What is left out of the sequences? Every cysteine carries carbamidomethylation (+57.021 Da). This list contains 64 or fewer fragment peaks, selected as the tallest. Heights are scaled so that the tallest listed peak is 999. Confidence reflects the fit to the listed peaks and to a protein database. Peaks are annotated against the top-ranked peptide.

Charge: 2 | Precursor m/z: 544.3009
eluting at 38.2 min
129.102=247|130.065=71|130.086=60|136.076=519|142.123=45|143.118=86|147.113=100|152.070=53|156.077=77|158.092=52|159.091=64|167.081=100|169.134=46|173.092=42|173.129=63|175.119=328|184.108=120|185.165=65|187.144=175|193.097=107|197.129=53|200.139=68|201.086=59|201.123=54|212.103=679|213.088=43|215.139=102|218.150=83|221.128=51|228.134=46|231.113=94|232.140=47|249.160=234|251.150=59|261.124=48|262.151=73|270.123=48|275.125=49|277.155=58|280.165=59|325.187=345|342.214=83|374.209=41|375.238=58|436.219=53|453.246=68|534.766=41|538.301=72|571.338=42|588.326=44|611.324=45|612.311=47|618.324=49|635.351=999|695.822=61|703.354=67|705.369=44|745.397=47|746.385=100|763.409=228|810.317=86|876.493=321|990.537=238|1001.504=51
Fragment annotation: immonium Y 136.076, y_1-NH3+ 158.092, int LS-CO 173.129, y_1+ 175.119, a_2+ 184.108, int NL-CO 200.139, int LS 201.123, b_2+ 212.103, int NL 228.134, int YL-CO 249.160, int PY 261.124, y_2+ 262.151, int YL 277.155, b_3+ 325.187, int PYL 374.209, y_3+ 375.238, b_4-NH3+ 436.219, b_4+ 453.246, y_4+ 538.301, y_5-NH3+ 618.324, y_5+ 635.351, y_6-H2O+ 745.397, y_6-NH3+ 746.385, y_6+ 763.409, y_7+ 876.493, y_8+ 990.537
Candidate: PNLQPYLSR [very strong, 99%]
Molecular formula: C49H78N14O14
Share of listed intensity explained: 65%
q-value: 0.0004
Species: Homo sapiens
Peptide ends: one end was not made by the enzyme

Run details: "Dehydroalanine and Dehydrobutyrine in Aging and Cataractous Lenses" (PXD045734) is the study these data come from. The sample material stems from Homo sapiens. For digestion, trypsin was used. Which instrument and fragmentation? Q Exactive and HCD.